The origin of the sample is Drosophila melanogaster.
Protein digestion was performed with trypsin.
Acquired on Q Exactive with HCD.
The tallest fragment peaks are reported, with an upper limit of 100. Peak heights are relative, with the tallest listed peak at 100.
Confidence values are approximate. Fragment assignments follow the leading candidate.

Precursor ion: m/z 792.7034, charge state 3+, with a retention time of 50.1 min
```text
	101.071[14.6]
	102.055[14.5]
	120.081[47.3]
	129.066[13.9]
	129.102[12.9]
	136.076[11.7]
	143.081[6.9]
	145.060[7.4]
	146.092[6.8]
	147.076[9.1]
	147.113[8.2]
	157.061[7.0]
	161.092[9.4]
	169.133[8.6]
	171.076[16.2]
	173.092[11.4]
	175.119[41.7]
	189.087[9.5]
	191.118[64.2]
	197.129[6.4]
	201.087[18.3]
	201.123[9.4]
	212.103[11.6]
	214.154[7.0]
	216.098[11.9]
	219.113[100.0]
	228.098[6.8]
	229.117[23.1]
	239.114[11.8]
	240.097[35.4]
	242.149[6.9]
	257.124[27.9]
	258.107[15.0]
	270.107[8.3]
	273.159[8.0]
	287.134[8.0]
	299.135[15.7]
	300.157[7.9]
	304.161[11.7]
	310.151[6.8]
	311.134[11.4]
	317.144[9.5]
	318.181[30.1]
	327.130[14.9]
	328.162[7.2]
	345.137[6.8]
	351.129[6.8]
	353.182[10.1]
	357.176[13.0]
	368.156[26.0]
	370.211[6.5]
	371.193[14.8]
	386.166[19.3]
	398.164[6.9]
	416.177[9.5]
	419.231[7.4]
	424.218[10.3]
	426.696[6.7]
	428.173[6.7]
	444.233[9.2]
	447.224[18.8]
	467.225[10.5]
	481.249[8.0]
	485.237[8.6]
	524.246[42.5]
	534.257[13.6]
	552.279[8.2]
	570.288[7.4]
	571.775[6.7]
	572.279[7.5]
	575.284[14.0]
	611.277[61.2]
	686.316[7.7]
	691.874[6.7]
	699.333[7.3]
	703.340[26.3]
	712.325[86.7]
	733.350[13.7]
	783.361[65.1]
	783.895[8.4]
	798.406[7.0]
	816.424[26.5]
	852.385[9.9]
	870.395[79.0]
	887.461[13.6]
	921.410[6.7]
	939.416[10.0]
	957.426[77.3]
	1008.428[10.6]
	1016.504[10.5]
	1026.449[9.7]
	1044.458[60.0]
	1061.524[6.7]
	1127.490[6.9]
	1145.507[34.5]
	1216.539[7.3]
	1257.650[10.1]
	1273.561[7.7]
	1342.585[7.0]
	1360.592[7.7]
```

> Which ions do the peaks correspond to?
- 175.119: y1+ +R
- 304.161: y2+ +E
- 467.225: y3+ +Y
- 524.246: y4+ +G
- 611.277: y5+ +S
- 712.325: y6+ +T
- 783.361: y7+ +A
- 870.395: y8+ +S
- 957.426: y9+ +S
- 1044.458: y10+ +S
- 1145.507: y11+ +T
- 1216.539: y12+ +A
- 1273.561: y13+ +G
- 1360.592: y14+ +S
- 219.113: b2+ +AF
- 318.181: b3+ +V
- 447.224: b4+ +E
- 575.284: b5+ +Q
- 703.340: b6+ +Q
- 816.424: b7+ +I
- 887.461: b8+ +A
- 1016.504: b9+ +E
- 287.134: y2-NH3+
- 852.385: y8-H2O+
- 426.696: y8-H2O++
- 939.416: y9-H2O+
- 1026.449: y10-H2O+
- 1127.490: y11-H2O+
- 1342.585: y14-H2O+
- 686.316: b6-NH3+
- 798.406: b7-H2O+
- 191.118: a2+
- 419.231: a4+
- 129.066: internal GA
- 145.060: internal SG
- 161.092: internal TS-CO
- 171.076: internal TS-H2O
- 173.092: internal AT
- 189.087: internal TS
- 201.087: internal AE
- 201.123: internal VE-CO
- 214.154: internal QI-CO
- 216.098: internal SGA
- 229.117: internal VE
- 240.097: internal EQ-H2O
- 242.149: internal QI
- 257.124: internal QQ
- 258.107: internal EQ
- 317.144: internal SGAT
- 345.137: internal AESG
- 357.176: internal VEQ
- 368.156: internal EQQ-H2O
- 370.211: internal QQI
- 386.166: internal EQQ
- 485.237: internal VEQQ
- 101.071: imm Q
- 102.055: imm E
- 120.081: imm F
- 136.076: imm Y

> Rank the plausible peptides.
{"AFVEQQIAESGATSSSATSGYER": "99%"}

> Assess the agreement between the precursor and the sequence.
By calculation the m/z is 792.7032, which means an error of +0.3 ppm.

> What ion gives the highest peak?
The ion b2+ gives the peak at m/z 219.113; it corresponds to the first 2 residues (AF), charge 1+.

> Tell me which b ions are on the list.
b2, b3, b4, b5, b6, b7, b8 and b9.